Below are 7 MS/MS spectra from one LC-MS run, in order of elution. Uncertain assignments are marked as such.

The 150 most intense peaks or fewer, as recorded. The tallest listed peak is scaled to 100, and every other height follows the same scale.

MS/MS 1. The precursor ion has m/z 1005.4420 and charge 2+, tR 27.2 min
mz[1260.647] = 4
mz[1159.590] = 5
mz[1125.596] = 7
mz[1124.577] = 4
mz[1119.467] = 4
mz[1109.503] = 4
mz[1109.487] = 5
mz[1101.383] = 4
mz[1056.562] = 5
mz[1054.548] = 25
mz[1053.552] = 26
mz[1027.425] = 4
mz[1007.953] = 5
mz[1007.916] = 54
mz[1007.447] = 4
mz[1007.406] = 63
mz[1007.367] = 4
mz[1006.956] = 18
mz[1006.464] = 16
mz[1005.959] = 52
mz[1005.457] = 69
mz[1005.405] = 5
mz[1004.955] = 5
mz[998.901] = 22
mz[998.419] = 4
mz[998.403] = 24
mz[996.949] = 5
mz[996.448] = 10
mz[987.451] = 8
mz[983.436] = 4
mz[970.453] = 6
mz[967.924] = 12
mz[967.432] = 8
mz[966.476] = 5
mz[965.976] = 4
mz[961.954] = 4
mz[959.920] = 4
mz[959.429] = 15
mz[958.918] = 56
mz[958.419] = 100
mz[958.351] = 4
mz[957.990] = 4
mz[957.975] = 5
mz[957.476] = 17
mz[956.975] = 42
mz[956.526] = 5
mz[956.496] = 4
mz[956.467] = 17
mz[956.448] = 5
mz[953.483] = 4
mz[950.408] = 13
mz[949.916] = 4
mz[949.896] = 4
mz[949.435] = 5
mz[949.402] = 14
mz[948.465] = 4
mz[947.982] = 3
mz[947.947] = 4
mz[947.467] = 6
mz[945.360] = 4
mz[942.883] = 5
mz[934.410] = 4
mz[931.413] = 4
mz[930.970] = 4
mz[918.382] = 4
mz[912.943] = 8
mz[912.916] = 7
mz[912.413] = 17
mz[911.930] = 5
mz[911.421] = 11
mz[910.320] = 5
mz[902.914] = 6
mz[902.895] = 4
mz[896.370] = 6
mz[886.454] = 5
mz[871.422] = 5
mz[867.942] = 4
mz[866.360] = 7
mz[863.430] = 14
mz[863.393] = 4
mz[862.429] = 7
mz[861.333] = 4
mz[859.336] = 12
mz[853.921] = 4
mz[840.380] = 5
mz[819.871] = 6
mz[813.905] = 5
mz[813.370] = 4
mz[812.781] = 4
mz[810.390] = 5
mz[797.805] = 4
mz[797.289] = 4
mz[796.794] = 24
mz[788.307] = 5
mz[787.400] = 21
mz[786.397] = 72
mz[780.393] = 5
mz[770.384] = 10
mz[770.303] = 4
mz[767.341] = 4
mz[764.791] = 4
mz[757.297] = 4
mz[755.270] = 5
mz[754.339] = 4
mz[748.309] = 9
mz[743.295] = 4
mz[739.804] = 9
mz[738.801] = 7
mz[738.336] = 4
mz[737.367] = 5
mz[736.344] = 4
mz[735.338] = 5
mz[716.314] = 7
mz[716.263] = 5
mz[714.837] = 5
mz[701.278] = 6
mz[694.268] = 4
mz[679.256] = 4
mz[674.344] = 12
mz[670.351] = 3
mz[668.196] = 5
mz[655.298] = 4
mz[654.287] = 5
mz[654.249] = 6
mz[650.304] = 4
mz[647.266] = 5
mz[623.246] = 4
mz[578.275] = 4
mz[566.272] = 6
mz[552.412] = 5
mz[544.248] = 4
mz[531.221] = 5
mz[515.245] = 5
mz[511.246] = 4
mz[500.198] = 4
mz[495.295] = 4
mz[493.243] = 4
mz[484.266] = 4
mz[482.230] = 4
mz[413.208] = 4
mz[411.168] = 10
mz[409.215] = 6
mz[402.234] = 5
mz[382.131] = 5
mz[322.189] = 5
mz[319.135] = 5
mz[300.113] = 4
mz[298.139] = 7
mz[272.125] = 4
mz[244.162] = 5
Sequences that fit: {"AETSEGSGS[Phospho]APAVPEASASPK": "35%", "AETSEGS[Phospho]GSAPAVPEASASPK": "25%", "AETS[Phospho]EGSGSAPAVPEASASPK": "20%", "AET[Phospho]SEGSGSAPAVPEASASPK": "5%"}
Too few site-determining ions to place the modification firmly.
Fragment assignments (top candidate): 786.397 is y8 | 1053.552 is y11 | 1054.548 is y11 isotope | 787.400 is y8 isotope | 859.336 is b10-H3PO4 | 701.278 is b8-H2O | 402.234 is y4 | 788.307 is b9-H3PO4 | 956.448 is p-H3PO4++ | 244.162 is y2 | 1124.577 is y12 | 1027.425 is b12-H3PO4 | 956.496 is y10 | 500.198 is b5-H2O

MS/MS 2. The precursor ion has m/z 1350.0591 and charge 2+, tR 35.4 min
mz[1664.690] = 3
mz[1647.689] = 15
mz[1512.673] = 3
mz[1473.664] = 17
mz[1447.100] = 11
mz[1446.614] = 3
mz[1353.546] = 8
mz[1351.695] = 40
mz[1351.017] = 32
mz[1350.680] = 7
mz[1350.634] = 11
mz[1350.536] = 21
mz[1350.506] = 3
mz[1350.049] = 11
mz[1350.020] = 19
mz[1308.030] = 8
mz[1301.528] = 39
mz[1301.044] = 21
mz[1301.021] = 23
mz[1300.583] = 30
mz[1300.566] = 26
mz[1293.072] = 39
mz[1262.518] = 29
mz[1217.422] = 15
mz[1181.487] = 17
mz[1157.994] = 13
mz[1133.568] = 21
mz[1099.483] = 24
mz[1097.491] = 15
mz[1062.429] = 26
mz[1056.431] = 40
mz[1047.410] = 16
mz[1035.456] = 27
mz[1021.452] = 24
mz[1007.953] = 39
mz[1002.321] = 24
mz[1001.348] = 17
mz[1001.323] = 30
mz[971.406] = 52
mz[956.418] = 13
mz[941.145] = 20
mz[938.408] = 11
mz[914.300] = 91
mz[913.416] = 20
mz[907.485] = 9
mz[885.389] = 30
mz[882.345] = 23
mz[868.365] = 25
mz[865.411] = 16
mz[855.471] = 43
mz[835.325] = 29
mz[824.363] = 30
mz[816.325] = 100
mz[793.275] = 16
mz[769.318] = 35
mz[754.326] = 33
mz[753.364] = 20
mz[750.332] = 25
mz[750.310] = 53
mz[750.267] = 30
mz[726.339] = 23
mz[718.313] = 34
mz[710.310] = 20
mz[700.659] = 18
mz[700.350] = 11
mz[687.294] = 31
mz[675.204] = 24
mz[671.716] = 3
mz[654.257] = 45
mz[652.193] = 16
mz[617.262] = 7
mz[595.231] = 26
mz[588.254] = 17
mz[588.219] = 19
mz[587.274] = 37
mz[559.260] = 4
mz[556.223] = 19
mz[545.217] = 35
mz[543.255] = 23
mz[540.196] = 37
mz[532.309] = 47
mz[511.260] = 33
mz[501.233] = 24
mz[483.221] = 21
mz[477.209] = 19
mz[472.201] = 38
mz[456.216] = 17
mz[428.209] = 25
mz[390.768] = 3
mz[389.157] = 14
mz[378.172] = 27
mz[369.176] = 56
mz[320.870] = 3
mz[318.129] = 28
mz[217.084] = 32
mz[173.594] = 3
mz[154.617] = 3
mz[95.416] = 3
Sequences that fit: {"AAQTESPAEAPSLTQESSPGS[Phospho]MDGDR": "90%"}
Fragment assignments: 816.325 is y8-H3PO4 | 914.300 is y8 | 369.176 is internal PAEA | 1056.431 is y20++ | 885.389 is b9 | 318.129 is internal TES | 1035.456 is b11-H2O | 868.365 is b9-NH3 | 501.233 is b5 | 483.221 is b5-H2O | 1301.044 is p-H3PO4++ | 1001.348 is y9 | 588.254 is b6 | 1047.410 is y20-H2O++ | 1217.422 is y11 | 956.418 is b10 | 1350.049 is p++ | 938.408 is b10-H2O

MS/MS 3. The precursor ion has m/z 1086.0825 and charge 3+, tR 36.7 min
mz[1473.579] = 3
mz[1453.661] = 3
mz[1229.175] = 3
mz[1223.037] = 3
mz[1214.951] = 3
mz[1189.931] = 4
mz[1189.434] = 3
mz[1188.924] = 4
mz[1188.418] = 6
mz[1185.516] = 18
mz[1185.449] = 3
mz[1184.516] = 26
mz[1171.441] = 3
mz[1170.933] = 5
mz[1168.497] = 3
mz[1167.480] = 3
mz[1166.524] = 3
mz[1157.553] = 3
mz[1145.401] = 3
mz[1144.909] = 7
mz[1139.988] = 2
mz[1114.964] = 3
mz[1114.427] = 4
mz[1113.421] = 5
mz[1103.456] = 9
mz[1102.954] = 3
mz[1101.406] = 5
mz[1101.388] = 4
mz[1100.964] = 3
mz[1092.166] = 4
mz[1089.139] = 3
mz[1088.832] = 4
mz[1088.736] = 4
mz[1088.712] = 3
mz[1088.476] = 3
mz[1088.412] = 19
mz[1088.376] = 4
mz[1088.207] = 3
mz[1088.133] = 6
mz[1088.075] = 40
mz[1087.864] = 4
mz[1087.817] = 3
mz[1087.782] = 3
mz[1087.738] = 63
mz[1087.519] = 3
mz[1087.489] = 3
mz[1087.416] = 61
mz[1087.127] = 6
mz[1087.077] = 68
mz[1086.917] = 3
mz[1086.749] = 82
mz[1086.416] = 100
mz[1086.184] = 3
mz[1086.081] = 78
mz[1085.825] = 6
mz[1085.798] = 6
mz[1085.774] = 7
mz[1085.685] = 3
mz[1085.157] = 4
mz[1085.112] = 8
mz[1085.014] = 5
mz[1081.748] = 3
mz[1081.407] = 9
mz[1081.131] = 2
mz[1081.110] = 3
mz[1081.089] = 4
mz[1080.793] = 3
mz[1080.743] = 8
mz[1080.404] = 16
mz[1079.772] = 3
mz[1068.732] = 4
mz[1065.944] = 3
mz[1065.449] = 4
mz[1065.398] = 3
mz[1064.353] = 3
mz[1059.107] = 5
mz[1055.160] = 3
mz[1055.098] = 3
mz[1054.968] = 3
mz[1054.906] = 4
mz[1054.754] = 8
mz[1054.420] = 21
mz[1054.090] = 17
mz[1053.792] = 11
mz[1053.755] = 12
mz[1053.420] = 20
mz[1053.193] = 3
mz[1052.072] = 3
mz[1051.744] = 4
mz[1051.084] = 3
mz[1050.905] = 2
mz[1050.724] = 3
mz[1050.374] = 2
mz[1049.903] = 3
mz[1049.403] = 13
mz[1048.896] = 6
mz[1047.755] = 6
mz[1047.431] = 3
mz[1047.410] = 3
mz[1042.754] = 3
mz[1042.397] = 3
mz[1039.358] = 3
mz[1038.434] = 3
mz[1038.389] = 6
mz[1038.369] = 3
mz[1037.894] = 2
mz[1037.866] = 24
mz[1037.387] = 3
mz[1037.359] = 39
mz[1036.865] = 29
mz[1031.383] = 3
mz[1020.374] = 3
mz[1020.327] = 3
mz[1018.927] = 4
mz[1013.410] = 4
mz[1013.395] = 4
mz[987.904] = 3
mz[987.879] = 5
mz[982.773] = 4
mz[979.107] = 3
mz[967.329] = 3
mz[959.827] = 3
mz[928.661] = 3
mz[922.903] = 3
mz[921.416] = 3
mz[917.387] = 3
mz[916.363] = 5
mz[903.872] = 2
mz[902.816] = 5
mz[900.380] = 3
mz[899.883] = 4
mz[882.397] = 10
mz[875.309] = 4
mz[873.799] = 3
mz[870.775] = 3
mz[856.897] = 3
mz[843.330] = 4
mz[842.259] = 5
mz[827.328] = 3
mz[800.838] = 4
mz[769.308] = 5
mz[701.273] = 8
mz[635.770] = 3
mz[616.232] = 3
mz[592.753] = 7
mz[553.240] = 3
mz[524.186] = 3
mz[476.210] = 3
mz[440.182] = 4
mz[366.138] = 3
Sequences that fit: {"SHQSAEELSSQPGDFS[Phospho]EEAEDSQC[Carbamidomethyl]C[Carbamidomethyl]SFK": "90%"}
Fragment assignments: 1086.416 is p+++ isotope | 1086.749 is p+++ 2nd isotope | 1086.081 is p+++ | 1087.077 is p+++ 3rd isotope | 1037.359 is y17++ isotope | 1036.865 is y17++ | 1184.516 is b11 | 1037.866 is y17++ 2nd isotope | 1054.420 is p-H3PO4+++ 3rd isotope | 1053.420 is p-H3PO4+++ | 1185.516 is b11 isotope | 1054.090 is p-H3PO4+++ 2nd isotope | 1080.404 is p-NH3+++ | 1049.403 is b19++ isotope | 1053.755 is p-H3PO4+++ isotope | 882.397 is b8 | 1080.743 is p-NH3+++ isotope | 701.273 is y5 | 592.753 is b11++ | 1048.896 is b19++ | 1113.421 is b20++ | 1170.933 is b21++ | 769.308 is b7 | 916.363 is y7 | 987.879 is y17-H3PO4++ | 440.182 is b4 | 899.883 is b17-H3PO4++ | 1013.395 is b18++ | 800.838 is b15++ | 476.210 is b9-H2O++ | 1049.903 is b19++ 2nd isotope | 959.827 is y15++ | 1038.369 is y17++ 3rd isotope | 1171.441 is b21++ isotope | 616.232 is y10++ | 1167.480 is b11-NH3 | 900.380 is b17-H3PO4++ isotope | 1038.434 is b10-H2O | 1166.524 is b11-H2O | 1031.383 is y8

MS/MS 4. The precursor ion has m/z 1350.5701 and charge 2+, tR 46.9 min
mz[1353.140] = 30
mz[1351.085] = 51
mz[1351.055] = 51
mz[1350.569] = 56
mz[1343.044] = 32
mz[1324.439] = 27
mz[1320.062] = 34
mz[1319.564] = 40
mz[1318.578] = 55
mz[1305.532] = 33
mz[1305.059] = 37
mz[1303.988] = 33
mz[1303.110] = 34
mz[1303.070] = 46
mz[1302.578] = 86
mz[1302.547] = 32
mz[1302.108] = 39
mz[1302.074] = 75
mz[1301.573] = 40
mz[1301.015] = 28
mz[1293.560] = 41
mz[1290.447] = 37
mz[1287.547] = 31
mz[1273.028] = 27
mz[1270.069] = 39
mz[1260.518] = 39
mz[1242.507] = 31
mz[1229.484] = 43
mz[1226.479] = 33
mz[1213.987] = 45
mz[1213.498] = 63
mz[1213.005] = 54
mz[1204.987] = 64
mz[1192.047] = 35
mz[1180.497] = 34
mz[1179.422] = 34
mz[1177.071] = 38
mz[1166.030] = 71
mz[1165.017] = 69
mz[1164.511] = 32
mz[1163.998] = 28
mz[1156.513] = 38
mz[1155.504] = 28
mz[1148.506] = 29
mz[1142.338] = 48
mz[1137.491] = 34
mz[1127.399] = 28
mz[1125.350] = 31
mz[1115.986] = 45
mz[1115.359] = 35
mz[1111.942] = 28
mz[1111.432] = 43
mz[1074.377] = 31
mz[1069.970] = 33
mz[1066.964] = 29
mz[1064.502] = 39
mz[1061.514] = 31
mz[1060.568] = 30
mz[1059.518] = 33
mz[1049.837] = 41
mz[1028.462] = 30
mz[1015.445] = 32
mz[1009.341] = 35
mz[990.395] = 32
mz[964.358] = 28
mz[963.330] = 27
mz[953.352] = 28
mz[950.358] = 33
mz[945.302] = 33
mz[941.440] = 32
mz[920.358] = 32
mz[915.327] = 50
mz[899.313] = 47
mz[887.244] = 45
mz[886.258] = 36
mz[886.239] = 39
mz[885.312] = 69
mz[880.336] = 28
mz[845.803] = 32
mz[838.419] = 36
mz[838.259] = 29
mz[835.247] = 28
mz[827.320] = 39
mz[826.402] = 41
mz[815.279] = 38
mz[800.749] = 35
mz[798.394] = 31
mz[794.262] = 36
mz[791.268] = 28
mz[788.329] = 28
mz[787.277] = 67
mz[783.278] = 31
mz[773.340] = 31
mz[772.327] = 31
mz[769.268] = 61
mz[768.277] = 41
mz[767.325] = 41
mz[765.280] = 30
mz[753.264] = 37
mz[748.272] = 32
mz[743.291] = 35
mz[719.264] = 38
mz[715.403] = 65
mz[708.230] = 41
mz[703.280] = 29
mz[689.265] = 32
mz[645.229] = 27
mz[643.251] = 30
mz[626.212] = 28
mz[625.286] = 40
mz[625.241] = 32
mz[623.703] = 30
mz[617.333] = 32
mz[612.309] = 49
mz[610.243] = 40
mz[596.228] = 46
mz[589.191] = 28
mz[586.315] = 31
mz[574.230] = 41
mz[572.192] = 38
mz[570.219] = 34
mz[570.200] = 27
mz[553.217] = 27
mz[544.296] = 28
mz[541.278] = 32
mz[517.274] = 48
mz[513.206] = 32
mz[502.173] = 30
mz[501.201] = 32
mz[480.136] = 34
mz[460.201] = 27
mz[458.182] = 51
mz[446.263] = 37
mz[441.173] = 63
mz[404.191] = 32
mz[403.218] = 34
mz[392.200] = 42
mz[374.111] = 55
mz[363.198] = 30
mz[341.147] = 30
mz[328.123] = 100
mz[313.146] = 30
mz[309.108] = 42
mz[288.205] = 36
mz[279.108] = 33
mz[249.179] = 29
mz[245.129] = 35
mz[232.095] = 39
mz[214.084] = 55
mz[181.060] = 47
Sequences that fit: {"M[Oxidation]KPPAAC[Carbamidomethyl]AGDMADAAS[Phospho]PC[Carbamidomethyl]SVVNDLR": "85%"}
Fragment assignments: 1302.578 is p-H3PO4++ 2nd isotope | 1302.074 is p-H3PO4++ isotope | 715.403 is y6 | 1213.498 is y23++ isotope | 1350.569 is p++ | 1213.005 is y23++ | 612.309 is b6 | 517.274 is y4 | 1303.070 is p-H3PO4++ 3rd isotope | 1301.573 is p-H3PO4++ | 288.205 is y2 | 1059.518 is y9 | 541.278 is b5 | 1015.445 is b10 | 920.358 is y17-H2O++ | 772.327 is b16-H3PO4++ | 1066.964 is y21-H3PO4++ | 1163.998 is y23-H3PO4++

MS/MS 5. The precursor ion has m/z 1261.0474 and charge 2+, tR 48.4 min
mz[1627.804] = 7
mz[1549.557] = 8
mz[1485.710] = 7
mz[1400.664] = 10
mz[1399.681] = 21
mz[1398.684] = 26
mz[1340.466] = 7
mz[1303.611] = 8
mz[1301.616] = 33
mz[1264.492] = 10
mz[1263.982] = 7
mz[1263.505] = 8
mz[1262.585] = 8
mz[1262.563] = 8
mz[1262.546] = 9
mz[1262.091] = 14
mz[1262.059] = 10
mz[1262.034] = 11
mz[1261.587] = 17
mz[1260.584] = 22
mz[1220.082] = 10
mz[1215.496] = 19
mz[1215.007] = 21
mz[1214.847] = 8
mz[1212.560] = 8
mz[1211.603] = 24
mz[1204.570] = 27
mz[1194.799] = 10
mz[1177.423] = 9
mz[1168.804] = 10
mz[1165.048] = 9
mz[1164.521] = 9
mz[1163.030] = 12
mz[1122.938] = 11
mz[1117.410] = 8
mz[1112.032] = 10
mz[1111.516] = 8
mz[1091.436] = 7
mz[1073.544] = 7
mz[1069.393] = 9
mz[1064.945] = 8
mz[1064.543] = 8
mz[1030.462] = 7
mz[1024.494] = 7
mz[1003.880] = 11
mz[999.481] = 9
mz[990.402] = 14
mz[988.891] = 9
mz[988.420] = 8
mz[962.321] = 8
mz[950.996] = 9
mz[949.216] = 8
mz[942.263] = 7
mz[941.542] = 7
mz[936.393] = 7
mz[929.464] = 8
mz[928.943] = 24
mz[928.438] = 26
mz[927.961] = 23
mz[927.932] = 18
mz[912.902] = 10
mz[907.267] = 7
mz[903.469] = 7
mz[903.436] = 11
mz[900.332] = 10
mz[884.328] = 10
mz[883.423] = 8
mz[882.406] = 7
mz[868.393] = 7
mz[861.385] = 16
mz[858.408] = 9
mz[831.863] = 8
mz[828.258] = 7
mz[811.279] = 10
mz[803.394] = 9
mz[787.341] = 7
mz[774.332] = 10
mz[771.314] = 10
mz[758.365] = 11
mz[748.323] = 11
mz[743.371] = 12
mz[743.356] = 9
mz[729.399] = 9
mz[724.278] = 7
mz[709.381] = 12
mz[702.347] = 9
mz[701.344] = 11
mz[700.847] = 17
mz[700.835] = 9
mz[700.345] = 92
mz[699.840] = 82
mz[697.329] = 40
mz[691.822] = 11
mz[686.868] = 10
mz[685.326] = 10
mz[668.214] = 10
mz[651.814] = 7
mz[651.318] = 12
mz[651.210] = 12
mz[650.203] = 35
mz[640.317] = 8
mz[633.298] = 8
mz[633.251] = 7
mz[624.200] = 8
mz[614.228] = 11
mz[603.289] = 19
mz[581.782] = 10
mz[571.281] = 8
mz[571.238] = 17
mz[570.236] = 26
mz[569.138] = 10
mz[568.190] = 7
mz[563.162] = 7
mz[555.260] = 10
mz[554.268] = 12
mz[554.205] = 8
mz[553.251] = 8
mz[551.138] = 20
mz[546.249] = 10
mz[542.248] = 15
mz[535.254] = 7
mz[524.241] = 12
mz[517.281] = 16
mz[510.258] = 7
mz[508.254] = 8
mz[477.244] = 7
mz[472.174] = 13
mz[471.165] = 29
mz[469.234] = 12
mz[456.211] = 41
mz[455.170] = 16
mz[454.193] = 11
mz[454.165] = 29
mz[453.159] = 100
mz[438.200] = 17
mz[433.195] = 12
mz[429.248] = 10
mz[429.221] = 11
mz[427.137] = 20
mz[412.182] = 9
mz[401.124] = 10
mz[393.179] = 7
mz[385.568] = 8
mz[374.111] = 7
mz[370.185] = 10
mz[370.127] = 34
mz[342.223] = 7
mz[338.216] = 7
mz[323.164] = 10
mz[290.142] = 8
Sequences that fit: {"[Acetyl]-S[Phospho]EETVPEAASPPPPQGQPYFDR": "90%"}
Fragment assignments: 700.345 is y12++ isotope | 699.840 is y12++ | 697.329 is y5 | 650.203 is b5-H2O | 370.127 is b3-H3PO4 | 1301.616 is y11 | 471.165 is b4-H3PO4 | 1204.570 is y10 | 570.236 is b5-H3PO4 | 1398.684 is y12 | 1399.681 is y12 isotope | 551.138 is b4-H2O | 571.238 is b5-H3PO4 isotope | 700.847 is y12++ 2nd isotope | 651.210 is b5-H2O isotope | 651.318 is y11++ | 701.344 is y12++ 3rd isotope | 569.138 is b4 | 668.214 is b5 | 743.356 is y13++ | 290.142 is y2 | 882.406 is y7 | 1485.710 is y13 | 1627.804 is y15 | 477.244 is internal PPPQG

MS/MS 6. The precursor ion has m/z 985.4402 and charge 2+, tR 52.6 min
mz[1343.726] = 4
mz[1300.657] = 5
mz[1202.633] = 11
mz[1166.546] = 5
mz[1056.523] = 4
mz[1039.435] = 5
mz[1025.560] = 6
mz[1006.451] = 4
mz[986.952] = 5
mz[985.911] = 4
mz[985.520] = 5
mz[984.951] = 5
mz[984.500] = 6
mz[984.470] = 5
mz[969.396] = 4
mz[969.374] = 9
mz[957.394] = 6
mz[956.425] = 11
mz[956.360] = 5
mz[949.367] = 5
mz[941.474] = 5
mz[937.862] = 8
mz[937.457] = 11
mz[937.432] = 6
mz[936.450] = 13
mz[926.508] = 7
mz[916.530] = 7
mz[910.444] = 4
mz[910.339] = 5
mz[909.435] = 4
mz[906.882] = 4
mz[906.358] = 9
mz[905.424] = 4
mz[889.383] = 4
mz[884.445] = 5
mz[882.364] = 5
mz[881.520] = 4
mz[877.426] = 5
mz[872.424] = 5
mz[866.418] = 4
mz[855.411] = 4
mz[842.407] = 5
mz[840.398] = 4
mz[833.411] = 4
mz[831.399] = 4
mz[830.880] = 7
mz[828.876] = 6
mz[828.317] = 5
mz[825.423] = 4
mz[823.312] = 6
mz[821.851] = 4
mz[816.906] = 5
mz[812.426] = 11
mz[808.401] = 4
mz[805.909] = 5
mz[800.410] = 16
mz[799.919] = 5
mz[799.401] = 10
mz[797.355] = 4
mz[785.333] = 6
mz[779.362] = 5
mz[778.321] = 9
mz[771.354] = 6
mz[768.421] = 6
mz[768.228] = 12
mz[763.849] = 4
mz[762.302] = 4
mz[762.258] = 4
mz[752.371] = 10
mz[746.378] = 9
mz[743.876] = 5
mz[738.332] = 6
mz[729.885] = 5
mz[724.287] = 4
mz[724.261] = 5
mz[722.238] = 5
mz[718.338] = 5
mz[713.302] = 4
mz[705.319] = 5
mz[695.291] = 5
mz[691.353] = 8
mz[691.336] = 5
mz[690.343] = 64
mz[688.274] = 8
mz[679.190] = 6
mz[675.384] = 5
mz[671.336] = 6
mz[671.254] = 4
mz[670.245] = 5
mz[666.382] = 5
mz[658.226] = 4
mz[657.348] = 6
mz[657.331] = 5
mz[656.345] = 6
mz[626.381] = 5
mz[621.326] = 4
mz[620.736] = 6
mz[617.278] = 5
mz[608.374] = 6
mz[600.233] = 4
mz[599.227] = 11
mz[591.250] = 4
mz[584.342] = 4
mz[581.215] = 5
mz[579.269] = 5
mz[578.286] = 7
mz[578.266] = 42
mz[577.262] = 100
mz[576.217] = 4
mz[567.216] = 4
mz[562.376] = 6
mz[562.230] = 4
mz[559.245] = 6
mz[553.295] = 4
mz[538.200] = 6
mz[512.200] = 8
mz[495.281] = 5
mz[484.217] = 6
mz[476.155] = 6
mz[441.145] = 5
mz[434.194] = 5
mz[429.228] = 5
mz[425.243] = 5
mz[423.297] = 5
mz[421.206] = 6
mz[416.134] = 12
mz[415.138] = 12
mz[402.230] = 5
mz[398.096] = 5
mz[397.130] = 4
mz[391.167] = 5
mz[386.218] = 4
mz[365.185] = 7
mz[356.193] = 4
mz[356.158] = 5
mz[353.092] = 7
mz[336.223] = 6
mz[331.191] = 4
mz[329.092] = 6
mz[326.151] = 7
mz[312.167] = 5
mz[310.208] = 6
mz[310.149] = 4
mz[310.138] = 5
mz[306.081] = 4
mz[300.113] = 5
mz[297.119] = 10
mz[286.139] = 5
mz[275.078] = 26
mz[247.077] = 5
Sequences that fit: {"NC[Carbamidomethyl]AS[Phospho]PSAASQLILPDSMK": "85%", "NC[Carbamidomethyl]ASPS[Phospho]AASQLILPDSMK": "10%"}
Too few site-determining ions to place the modification firmly.
Fragment assignments (top candidate): 577.262 is y5 | 690.343 is y6 | 578.266 is y5 isotope | 275.078 is b2 | 936.450 is p-H3PO4++ | 768.228 is b7 | 415.138 is b4-H3PO4 | 1202.633 is y11 | 599.227 is b6-H3PO4 | 799.401 is y16-H3PO4++ | 691.353 is y6 isotope | 365.185 is y3 | 329.092 is b3-NH3 | 559.245 is y5-H2O | 679.190 is b6-H2O | 828.317 is b9-H3PO4 | 579.269 is y5 2nd isotope | 670.245 is b7-H3PO4 | 600.233 is b6-H3PO4 isotope

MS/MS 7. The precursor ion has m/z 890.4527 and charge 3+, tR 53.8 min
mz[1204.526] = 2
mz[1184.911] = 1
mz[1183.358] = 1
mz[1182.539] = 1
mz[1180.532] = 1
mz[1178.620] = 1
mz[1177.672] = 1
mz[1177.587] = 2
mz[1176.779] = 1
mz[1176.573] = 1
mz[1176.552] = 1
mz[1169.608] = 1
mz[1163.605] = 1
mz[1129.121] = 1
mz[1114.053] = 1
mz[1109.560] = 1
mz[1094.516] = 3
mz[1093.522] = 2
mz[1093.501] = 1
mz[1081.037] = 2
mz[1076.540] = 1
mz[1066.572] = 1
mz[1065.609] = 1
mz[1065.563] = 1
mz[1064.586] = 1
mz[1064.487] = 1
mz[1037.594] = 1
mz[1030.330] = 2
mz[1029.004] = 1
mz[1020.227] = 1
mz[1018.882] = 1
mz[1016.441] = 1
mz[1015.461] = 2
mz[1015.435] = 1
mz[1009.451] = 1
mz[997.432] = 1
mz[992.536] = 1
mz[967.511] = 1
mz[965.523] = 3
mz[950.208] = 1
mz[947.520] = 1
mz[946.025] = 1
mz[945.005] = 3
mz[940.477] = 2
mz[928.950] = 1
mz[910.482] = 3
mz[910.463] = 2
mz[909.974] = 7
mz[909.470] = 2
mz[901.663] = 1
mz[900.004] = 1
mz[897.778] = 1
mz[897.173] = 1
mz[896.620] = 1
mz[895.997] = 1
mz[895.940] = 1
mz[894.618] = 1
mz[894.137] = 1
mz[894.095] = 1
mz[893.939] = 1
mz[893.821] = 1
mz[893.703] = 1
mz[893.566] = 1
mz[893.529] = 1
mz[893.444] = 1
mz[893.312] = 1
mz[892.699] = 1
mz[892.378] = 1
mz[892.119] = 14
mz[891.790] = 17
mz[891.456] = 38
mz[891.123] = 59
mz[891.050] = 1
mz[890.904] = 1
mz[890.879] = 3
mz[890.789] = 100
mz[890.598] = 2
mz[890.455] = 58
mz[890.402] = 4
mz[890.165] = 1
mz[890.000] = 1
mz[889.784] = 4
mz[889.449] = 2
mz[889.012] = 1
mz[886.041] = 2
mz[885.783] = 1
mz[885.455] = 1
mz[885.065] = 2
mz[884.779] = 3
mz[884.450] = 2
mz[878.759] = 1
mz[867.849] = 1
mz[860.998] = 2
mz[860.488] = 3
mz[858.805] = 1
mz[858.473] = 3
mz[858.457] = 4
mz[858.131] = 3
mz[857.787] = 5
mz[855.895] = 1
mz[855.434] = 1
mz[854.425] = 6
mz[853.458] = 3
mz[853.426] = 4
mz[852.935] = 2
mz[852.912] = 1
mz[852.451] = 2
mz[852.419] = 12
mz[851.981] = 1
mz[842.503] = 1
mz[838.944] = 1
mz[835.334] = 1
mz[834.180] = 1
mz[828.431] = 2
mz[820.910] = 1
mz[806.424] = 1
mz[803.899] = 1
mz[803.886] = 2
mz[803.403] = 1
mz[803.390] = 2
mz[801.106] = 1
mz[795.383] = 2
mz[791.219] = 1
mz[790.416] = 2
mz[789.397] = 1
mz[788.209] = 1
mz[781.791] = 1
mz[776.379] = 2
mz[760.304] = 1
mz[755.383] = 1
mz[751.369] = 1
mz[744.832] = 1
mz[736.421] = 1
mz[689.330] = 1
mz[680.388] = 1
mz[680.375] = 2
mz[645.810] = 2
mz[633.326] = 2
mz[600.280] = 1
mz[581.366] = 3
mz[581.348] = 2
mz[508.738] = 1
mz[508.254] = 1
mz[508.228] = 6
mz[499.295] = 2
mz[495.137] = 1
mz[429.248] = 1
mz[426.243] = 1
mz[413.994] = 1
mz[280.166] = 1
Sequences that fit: {"S[Phospho]TKPSLSPSKPQSSLVIPTSLFC[Carbamidomethyl]K": "55%", "STKPS[Phospho]LSPSKPQSSLVIPTSLFC[Carbamidomethyl]K": "15%", "STKPSLS[Phospho]PSKPQSSLVIPTSLFC[Carbamidomethyl]K": "15%"}
Too few site-determining ions to place the modification firmly.
Fragment assignments (top candidate): 852.419 is y7 | 857.787 is p-H3PO4+++ | 860.488 is b17-H3PO4++ | 945.005 is y17++ | 884.779 is p-H2O+++ isotope | 1094.516 is b10 isotope | 965.523 is y8 | 909.470 is b17++ | 1093.522 is b10 | 884.450 is p-H2O+++ | 852.935 is b16++ | 803.403 is b15++ | 803.899 is b15++ isotope | 1177.672 is y10 | 1064.586 is y9 | 755.383 is y6 | 947.520 is y8-H2O

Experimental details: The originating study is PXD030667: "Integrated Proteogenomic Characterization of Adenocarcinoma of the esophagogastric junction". The sample material stems from Homo sapiens. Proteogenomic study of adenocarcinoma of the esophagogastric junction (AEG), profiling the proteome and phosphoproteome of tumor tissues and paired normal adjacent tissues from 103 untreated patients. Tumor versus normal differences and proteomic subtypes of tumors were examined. Cleavage enzyme: trypsin. The experiment used autoflex as its mass spectrometer.